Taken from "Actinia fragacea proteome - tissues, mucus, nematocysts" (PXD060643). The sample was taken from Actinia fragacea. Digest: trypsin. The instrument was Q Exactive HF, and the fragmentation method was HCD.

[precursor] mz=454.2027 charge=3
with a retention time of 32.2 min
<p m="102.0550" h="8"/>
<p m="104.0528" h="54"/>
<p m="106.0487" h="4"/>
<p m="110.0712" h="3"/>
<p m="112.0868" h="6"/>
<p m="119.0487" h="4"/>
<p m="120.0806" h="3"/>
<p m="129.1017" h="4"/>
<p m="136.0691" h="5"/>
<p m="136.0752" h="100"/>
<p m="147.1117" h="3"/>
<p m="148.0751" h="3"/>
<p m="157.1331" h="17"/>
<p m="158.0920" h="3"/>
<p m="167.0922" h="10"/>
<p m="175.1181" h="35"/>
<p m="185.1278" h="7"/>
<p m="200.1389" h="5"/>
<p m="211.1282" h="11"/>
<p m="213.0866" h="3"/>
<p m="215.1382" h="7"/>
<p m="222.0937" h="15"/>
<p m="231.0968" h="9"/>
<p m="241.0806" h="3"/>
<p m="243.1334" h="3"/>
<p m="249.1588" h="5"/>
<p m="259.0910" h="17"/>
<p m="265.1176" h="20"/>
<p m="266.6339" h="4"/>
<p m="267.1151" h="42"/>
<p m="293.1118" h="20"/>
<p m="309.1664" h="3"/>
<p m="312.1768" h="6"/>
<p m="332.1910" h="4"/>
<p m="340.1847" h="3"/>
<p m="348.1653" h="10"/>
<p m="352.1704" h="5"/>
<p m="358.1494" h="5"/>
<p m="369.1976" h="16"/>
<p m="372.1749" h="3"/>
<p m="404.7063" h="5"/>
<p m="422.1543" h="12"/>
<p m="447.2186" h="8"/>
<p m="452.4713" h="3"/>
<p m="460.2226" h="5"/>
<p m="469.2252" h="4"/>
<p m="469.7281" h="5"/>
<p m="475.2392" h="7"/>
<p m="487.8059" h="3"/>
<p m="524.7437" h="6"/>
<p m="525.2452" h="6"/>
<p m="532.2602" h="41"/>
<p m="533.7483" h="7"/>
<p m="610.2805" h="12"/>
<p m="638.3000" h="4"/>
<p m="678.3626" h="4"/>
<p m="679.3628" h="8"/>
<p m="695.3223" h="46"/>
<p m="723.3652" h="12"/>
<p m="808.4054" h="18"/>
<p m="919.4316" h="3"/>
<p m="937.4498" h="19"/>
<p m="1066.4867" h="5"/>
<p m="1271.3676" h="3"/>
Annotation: y1 +R (175.1181), y2 +H[Carbamidomethyl] (369.1976), y3 +Y (532.2602), y3^2 (266.6339), y4 +Y (695.3223), y4^2 (348.1653), y5 +L (808.4054), y5^2 (404.7063), y6 +E (937.4498), y6^2 (469.2252), y7 +E (1066.4867), y7^2 (533.7483), y1-NH3 (158.0920), y2-NH3 (352.1704), y6-H2O (919.4316), y6-H2O^2 (460.2226), y7-H2O^2 (524.7437), a2 (267.1151), internal EL-CO (215.1382), internal EE-CO (231.0968), internal EE-H2O (241.0806), internal EL (243.1334), internal EE (259.0910), internal YE-CO (265.1176), internal YE (293.1118), internal YH[Carbamidomethyl] (358.1494), internal EEL (372.1749), internal YEE (422.1543), E immonium (102.0550), M immonium (104.0528), H immonium (110.0712), R-NH3 immonium (112.0868), Y immonium (136.0752), y7-H2O^2 isotope (525.2452)
Shortlist:
- MYEELYYH[Carbamidomethyl]R [75%]
- something unlisted [25%]
Observed mass: 1359.586 Da